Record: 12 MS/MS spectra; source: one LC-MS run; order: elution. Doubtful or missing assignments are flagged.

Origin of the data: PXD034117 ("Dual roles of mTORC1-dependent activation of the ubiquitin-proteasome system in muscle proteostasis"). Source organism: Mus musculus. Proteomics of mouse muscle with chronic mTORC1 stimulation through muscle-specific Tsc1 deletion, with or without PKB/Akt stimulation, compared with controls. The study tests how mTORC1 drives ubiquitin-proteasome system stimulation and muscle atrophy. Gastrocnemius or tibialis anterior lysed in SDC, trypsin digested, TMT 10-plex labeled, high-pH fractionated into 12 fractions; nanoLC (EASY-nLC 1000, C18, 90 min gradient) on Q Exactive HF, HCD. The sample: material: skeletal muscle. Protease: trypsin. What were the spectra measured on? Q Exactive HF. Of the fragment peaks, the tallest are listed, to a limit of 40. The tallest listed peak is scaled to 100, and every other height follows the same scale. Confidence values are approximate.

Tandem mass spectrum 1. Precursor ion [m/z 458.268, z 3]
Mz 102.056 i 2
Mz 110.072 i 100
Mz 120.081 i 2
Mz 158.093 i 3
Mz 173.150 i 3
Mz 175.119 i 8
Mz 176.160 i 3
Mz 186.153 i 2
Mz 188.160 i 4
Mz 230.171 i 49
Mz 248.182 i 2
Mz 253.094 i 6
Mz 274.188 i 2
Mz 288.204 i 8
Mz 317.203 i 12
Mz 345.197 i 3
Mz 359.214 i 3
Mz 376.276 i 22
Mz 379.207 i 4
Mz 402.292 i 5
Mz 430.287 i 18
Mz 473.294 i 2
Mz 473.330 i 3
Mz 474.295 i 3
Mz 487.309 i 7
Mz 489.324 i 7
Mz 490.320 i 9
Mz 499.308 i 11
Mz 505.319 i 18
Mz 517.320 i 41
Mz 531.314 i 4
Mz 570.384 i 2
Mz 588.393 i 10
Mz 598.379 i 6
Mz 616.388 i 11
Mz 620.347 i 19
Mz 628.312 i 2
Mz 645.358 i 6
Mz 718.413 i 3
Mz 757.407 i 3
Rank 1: [TMT6plex]-SISVHDEK[TMT6plex] 99%
Protein match: Cardiomyopathy-associated protein 5 (Cmya5, Q70KF4); Order taken from the database: none
Matched peaks: 102.056 -> immonium E; 110.072 -> immonium H; 230.171 -> tag ion; 253.094 -> HD internal; 317.203 -> b1; 376.276 -> y1; 379.207 -> y4 2+; 402.292 -> a2; 430.287 -> b2; 487.309 -> y2-H2O; 489.324 -> a3; 499.308 -> b3-H2O; 505.319 -> y2; 517.320 -> b3; 588.393 -> a4; 598.379 -> b4-H2O; 616.388 -> b4; 620.347 -> y3; 757.407 -> y4

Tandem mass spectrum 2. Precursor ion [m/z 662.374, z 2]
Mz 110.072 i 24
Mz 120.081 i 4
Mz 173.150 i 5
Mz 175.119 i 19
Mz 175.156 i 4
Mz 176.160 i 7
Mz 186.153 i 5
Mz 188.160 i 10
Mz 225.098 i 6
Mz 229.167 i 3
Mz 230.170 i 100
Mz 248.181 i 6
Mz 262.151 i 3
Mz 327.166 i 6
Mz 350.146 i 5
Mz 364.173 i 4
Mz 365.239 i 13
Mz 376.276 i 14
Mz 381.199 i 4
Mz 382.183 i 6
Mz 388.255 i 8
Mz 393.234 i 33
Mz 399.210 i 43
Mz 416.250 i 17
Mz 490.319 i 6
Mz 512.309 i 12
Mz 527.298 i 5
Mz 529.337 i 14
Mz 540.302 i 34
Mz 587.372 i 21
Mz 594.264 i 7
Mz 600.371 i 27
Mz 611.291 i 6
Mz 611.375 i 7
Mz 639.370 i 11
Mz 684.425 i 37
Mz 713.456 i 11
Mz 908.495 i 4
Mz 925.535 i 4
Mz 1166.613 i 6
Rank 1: [TMT6plex]-WLAIPDHSR 99%
Protein match: Enoyl-CoA delta isomerase 1, mitochondrial (Eci1, P42125); Order taken from the database: P5-D6
Matched peaks: 110.072 -> immonium H; 175.119 -> y1; 230.170 -> tag ion; 262.151 -> y2; 350.146 -> PDH internal; 381.199 -> y3-H2O; 382.183 -> y3-NH3; 388.255 -> a1; 399.210 -> y3; 416.250 -> b1; 529.337 -> b2; 594.264 -> y5-NH3; 600.371 -> b3; 611.291 -> y5; 713.456 -> b4; 908.495 -> y8; 925.535 -> b6

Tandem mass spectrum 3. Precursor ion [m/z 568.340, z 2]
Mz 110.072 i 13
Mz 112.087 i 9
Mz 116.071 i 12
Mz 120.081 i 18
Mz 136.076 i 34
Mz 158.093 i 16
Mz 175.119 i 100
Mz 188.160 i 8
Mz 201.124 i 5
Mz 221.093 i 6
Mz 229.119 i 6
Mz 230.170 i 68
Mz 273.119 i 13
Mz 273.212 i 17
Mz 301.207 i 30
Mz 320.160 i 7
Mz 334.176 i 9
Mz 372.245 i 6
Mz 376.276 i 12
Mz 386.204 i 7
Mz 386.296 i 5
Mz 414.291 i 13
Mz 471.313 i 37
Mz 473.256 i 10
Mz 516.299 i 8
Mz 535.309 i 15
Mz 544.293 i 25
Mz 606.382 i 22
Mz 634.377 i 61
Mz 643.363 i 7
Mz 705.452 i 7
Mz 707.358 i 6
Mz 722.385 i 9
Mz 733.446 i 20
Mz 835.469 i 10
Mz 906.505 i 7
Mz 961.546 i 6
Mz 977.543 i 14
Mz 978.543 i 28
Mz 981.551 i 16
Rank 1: [TMT6plex]-ALGYVLDR 99%
Protein match: Inositol polyphosphate-5-phosphatase A (Inpp5a, Q7TNC9); Order taken from the database: L6-D7
Matched peaks: 112.087 -> immonium R-NH3; 136.076 -> immonium Y; 158.093 -> y1-NH3; 175.119 -> y1; 201.124 -> LD-CO internal; 221.093 -> GY internal; 229.119 -> LD internal; 230.170 -> tag ion; 273.119 -> y2-NH3; 273.212 -> a1; 301.207 -> b1; 320.160 -> GYV internal; 334.176 -> LGY internal; 386.204 -> y3-NH3; 386.296 -> a2; 414.291 -> b2; 471.313 -> b3; 606.382 -> a4; 634.377 -> b4; 705.452 -> a5; 722.385 -> y6; 733.446 -> b5; 835.469 -> y7

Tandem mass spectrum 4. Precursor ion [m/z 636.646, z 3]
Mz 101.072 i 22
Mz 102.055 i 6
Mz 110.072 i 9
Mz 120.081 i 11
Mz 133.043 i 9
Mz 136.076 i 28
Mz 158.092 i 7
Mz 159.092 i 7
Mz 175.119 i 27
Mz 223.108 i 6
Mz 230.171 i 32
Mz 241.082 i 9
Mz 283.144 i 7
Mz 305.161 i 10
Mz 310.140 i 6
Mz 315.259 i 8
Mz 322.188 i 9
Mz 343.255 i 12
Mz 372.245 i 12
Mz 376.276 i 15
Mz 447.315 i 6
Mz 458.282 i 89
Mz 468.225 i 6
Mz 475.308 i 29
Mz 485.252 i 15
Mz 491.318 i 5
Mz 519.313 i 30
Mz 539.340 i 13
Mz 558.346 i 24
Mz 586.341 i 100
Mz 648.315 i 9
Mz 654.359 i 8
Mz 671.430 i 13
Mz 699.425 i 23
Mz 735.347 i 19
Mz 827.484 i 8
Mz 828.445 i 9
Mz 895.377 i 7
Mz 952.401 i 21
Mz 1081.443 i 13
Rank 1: [TMT6plex]-IDQLQEGC[Carbamidomethyl]SYYFR 98%
Order taken from the database: none
Matched peaks: 101.072 -> immonium Q; 102.055 -> immonium E; 120.081 -> immonium F; 133.043 -> immonium C(cam); 136.076 -> immonium Y; 158.092 -> y1-NH3; 175.119 -> y1; 230.171 -> tag ion; 305.161 -> y2-NH3; 315.259 -> a1; 322.188 -> y2; 343.255 -> b1; 458.282 -> b2; 468.225 -> y3-NH3; 485.252 -> y3; 558.346 -> a3; 586.341 -> b3; 648.315 -> y4; 671.430 -> a4; 699.425 -> b4; 735.347 -> y5; 827.484 -> b5; 895.377 -> y6; 952.401 -> y7; 1081.443 -> y8

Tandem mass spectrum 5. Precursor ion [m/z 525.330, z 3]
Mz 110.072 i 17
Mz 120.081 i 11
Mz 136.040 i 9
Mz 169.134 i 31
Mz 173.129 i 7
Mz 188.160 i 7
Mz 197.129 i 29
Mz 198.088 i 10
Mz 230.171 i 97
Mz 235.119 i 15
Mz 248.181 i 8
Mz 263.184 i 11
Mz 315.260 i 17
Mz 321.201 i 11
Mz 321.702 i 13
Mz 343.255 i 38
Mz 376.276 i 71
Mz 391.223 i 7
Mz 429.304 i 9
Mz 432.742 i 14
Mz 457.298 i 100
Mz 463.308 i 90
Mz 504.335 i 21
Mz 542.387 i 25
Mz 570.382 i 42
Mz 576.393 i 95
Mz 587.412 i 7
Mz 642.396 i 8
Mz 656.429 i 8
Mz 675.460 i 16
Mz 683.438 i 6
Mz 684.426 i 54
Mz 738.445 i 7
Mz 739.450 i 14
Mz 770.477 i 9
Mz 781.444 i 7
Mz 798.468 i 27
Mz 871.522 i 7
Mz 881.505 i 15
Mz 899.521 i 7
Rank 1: [TMT6plex]-LNLNNTVLSK[TMT6plex] 99%
Protein match: Bifunctional glutamate/proline--tRNA ligase (Eprs1, Q8CGC7); Order taken from the database: none
Matched peaks: 230.171 -> tag ion; 315.260 -> a1; 343.255 -> b1; 376.276 -> y1; 429.304 -> a2; 457.298 -> b2; 463.308 -> y2; 542.387 -> a3; 570.382 -> b3; 576.393 -> y3; 656.429 -> a4; 675.460 -> y4; 684.426 -> b4; 770.477 -> a5; 781.444 -> b5-NH3; 798.468 -> b5; 871.522 -> a6; 881.505 -> b6-H2O; 899.521 -> b6

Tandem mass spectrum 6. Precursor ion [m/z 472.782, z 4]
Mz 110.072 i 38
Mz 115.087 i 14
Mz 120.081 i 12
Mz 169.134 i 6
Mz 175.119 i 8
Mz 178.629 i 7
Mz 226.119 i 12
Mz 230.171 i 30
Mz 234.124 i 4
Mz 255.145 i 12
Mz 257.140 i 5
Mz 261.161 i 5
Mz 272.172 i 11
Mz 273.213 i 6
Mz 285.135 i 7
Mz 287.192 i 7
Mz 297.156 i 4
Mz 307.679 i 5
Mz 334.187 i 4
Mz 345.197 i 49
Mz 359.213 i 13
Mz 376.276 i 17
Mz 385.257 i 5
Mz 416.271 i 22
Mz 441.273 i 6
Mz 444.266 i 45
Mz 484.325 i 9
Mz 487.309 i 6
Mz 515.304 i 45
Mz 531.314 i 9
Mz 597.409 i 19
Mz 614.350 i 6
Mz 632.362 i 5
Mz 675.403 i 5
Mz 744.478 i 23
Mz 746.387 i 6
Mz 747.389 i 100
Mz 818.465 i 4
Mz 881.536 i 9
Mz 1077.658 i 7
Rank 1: [TMT6plex]-DVAPQAPVHFLVIPR 99%
Protein match: Adenosine 5'-monophosphoramidase HINT2 (Hint2, Q9D0S9); Order taken from the database: P4-A6, P7-V8
Matched peaks: 110.072 -> immonium H; 120.081 -> immonium F; 175.119 -> y1; 226.119 -> PQ internal; 230.171 -> tag ion; 255.145 -> y2-NH3; 257.140 -> HF-CO internal; 261.161 -> FL internal; 272.172 -> y2; 285.135 -> HF internal; 297.156 -> APQ internal; 334.187 -> PVH internal; 345.197 -> b1; 385.257 -> y3; 416.271 -> a2; 441.273 -> y7 2+; 444.266 -> b2; 484.325 -> y4; 487.309 -> a3; 515.304 -> b3; 597.409 -> y5; 744.478 -> y6; 881.536 -> y7; 1077.658 -> y9

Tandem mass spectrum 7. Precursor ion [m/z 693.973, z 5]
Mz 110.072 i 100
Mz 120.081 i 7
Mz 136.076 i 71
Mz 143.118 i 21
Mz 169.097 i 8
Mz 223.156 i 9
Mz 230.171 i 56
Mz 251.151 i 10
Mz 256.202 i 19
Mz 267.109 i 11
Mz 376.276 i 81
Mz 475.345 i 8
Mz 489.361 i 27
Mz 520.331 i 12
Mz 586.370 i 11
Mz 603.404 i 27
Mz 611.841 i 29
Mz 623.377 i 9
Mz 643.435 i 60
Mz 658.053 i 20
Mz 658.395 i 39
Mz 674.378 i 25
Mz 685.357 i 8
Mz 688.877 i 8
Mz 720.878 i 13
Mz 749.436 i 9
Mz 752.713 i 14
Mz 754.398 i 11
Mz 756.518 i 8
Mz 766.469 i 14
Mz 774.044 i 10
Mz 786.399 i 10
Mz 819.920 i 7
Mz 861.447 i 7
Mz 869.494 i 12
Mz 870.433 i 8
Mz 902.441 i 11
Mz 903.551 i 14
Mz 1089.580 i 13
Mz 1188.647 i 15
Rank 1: [TMT6plex]-YDK[TMT6plex]IEDM[Oxidation]AMMTHLHEPAVLYNLK[TMT6plex] 90%
Order taken from the database: Y1-D6, M10-T11, H12-E15, P16-L19
Matched peaks: 110.072 -> immonium H; 136.076 -> immonium Y; 169.097 -> PA internal; 223.156 -> HL-CO internal; 230.171 -> tag ion; 251.151 -> HL internal; 267.109 -> HE internal; 376.276 -> y1; 489.361 -> y2; 603.404 -> y3; 611.841 -> b6 2+; 685.357 -> b7 2+; 720.878 -> b8 2+; 749.436 -> y4-NH3; 766.469 -> y4; 774.044 -> b15 3+; 786.399 -> b9 2+; 902.441 -> b11 2+

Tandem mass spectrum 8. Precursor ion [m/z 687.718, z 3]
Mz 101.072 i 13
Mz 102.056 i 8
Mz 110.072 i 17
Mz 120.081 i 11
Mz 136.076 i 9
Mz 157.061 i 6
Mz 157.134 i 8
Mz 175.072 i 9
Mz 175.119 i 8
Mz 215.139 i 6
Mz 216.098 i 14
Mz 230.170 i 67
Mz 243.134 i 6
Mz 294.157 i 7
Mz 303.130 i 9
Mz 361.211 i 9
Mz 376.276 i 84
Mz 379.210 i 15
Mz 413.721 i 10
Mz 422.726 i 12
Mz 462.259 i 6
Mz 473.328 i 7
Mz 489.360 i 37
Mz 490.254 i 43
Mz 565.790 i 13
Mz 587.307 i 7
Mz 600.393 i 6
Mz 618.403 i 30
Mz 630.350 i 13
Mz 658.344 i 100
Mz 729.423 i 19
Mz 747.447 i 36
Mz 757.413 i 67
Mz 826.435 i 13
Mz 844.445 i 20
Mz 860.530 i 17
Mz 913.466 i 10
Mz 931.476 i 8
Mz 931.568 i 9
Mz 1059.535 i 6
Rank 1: [TMT6plex]-MEPAVSSQAAIEELK[TMT6plex] 99%
Protein match: SH3 domain-containing kinase-binding protein 1 (Sh3kbp1, Q8R550); Order taken from the database: none
Matched peaks: 101.072 -> immonium Q; 102.056 -> immonium E; 157.061 -> SS-H2O internal; 175.072 -> SS internal; 215.139 -> IE-CO internal; 216.098 -> SQ internal; 230.170 -> tag ion; 243.134 -> IE internal; 303.130 -> SSQ internal; 361.211 -> b1; 376.276 -> y1; 462.259 -> a2; 489.360 -> y2; 490.254 -> b2; 587.307 -> b3; 600.393 -> y3-H2O; 618.403 -> y3; 630.350 -> a4; 658.344 -> b4; 747.447 -> y4; 757.413 -> b5; 826.435 -> b6-H2O; 844.445 -> b6; 860.530 -> y5; 913.466 -> b7-H2O; 931.476 -> b7; 931.568 -> y6; 1059.535 -> b8

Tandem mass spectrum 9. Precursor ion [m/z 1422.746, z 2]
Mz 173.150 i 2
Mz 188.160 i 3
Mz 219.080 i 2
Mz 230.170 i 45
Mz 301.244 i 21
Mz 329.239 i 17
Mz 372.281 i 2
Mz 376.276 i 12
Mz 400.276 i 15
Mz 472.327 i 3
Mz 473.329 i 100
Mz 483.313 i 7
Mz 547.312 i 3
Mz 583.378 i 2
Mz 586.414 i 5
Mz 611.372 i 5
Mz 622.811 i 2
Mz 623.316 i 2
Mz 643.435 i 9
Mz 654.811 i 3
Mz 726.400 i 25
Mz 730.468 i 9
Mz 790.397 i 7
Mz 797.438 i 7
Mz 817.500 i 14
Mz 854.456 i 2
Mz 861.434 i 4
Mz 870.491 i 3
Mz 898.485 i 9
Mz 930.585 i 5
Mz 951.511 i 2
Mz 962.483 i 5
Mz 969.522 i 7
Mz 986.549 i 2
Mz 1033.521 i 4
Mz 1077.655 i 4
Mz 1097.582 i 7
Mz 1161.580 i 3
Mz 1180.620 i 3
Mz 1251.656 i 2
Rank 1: [TMT6plex]-M[Oxidation]PRC[Carbamidomethyl]PAGAM[Oxidation]DEGPVDLRTRPK[TMT6plex] 60%
Matched peaks: 230.170 -> tag ion; 376.276 -> y1; 473.329 -> y2; 730.468 -> y4; 790.397 -> b4; 797.438 -> y12-H2O 2+

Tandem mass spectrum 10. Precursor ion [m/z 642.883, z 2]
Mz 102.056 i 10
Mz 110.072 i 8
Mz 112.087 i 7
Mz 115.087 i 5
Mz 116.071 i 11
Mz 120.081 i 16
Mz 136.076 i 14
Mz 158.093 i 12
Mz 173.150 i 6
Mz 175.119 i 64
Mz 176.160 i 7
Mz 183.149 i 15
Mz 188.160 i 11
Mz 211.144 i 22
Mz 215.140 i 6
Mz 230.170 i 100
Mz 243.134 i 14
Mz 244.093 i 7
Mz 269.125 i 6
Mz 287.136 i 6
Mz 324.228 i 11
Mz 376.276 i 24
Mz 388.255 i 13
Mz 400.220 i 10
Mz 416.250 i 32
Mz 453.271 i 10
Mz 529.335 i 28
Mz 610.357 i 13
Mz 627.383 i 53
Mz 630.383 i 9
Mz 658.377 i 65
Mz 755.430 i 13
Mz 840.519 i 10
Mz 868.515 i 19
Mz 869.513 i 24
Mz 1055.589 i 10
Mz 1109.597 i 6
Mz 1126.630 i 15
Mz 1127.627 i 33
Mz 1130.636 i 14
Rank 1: [TMT6plex]-WLEPLLER 99%
Order taken from the database: L6-E7
Matched peaks: 102.056 -> immonium E; 112.087 -> immonium R-NH3; 158.093 -> y1-NH3; 175.119 -> y1; 183.149 -> PL-CO internal; 211.144 -> PL internal; 215.140 -> LE-CO internal; 230.170 -> tag ion; 243.134 -> LE internal; 287.136 -> y2-NH3; 324.228 -> PLL internal; 388.255 -> a1; 400.220 -> y3-NH3; 416.250 -> b1; 453.271 -> LEPL internal; 529.335 -> b2; 610.357 -> y5-NH3; 627.383 -> y5; 630.383 -> a3; 658.377 -> b3; 755.430 -> b4; 840.519 -> a5; 868.515 -> b5; 869.513 -> y7

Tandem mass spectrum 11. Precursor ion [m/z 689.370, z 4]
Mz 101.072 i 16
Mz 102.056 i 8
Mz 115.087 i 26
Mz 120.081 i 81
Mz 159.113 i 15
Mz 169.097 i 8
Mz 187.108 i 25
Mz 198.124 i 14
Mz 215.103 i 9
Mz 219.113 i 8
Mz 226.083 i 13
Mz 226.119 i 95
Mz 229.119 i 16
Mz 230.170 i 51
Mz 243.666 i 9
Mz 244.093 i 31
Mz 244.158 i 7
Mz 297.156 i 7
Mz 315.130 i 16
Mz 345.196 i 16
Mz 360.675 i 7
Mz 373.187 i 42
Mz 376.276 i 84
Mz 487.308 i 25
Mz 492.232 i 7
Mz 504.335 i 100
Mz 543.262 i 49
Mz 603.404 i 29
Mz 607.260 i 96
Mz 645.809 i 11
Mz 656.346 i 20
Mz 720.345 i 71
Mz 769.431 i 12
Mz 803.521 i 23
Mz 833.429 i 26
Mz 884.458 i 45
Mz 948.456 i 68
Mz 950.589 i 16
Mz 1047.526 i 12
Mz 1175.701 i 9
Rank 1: [TMT6plex]-DM[Oxidation]DLIDVNEAFAPQFLSVQK[TMT6plex] 99%
Protein match: 3-ketoacyl-CoA thiolase, mitochondrial (Acaa2, Q8BWT1); Order taken from the database: N8-A12, P13-Q14, L16-S17
Matched peaks: 101.072 -> immonium Q; 102.056 -> immonium E; 120.081 -> immonium F; 159.113 -> SV-CO internal; 169.097 -> AP internal; 187.108 -> SV internal; 198.124 -> PQ-CO internal; 215.103 -> DV internal; 219.113 -> AF internal; 226.083 -> NE-H2O internal; 226.119 -> PQ internal; 229.119 -> DL internal; 230.170 -> tag ion; 244.093 -> NE internal; 244.158 -> y2-NH3 2+; 297.156 -> APQ internal; 315.130 -> NEA internal; 345.196 -> b1; 373.187 -> PQF internal; 376.276 -> y1; 487.308 -> y2-NH3; 492.232 -> b2; 504.335 -> y2; 543.262 -> b3-CH4SO; 603.404 -> y3; 607.260 -> b3; 656.346 -> b4-CH4SO; 720.345 -> b4; 769.431 -> b5-CH4SO; 803.521 -> y5; 833.429 -> b5; 884.458 -> b6-CH4SO; 948.456 -> b6; 950.589 -> y6; 1047.526 -> b7; 1175.701 -> y8

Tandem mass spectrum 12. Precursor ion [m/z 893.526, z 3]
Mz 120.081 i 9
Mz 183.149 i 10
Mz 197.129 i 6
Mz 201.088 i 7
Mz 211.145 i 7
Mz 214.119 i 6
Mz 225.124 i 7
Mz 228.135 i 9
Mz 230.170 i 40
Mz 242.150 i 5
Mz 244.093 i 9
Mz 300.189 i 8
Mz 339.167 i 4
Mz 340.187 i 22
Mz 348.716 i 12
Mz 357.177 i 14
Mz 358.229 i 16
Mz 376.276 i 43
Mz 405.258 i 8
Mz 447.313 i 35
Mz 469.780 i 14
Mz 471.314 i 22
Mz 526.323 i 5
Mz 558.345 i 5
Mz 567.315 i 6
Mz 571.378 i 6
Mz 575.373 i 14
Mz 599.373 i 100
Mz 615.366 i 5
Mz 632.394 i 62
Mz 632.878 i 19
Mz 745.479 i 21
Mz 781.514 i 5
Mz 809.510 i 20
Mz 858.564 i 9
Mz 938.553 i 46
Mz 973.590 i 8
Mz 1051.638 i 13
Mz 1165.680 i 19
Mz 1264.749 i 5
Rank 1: [TMT6plex]-QIQPLELNVAELQDLLGQAK[TMT6plex] 99%
Protein match: Microtubule-actin cross-linking factor 1, isoforms 1/2/3/4 (Macf1, Q9QXZ0); Order taken from the database: P4-L5, A10-Q13
Matched peaks: 183.149 -> PL-CO internal; 201.088 -> AE internal; 211.145 -> PL internal; 214.119 -> NV internal; 228.135 -> LN internal; 230.170 -> tag ion; 242.150 -> IQ internal; 244.093 -> QD internal; 339.167 -> ELN-H2O internal; 340.187 -> PLE internal; 357.177 -> ELN internal; 358.229 -> b1; 376.276 -> y1; 447.313 -> y2; 471.314 -> b2; 558.345 -> y3-NH3; 567.315 -> PLELN internal; 571.378 -> a3; 575.373 -> y3; 599.373 -> b3; 615.366 -> y4-NH3; 632.394 -> y4; 745.479 -> y5; 781.514 -> a5; 809.510 -> b5; 858.564 -> y6; 938.553 -> b6; 973.590 -> y7; 1051.638 -> b7; 1165.680 -> b8; 1264.749 -> b9